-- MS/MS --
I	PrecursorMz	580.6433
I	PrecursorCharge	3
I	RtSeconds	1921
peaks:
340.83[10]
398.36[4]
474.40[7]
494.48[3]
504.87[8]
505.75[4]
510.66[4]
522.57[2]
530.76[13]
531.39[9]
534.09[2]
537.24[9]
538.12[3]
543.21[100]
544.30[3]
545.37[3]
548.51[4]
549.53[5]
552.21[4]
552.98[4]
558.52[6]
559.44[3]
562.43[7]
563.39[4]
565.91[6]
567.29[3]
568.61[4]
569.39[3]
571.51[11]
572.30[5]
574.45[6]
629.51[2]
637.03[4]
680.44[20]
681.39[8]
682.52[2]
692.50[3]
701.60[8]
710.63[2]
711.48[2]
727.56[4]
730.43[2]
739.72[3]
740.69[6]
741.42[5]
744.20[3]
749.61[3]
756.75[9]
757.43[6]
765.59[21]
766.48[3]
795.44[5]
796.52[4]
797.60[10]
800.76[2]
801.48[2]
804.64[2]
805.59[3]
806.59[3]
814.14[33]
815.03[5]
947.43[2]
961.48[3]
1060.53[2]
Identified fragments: y5++ (340.83) | y12-H2O+++ (504.87) | b9++ (530.76) | y13+++ (543.21) | b5 (567.29) | y10++ (637.03) | y5 (680.44) | y5 isotope (681.39) | b6 (730.43) | y12-H2O++ or y12-NH3++ (756.75) | y12++ (765.59) | y6 (795.44) | b13++ (797.60) | y13++ (814.14) | b9 (1060.53)
Top hit: LPQEVYSKDPWHIK (prob. 0.99)
Monoisotopic mass: 1738.9043 Da | Mass error: +2.2 ppm | Intensity explained: 55% | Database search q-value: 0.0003 | Measured neutral mass: 1738.908 Da | Stretches of unproven order: Q3-E4, S7-K8, P10-I13

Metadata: Sample conditions: run type: standard; material: synthetic tryptic peptide pool. Precursors were fragmented using CID; instrument: Orbitrap Fusion ETD. Fragments were measured at unit resolution, so match them within 0.5 m/z. Material: synthetic peptides.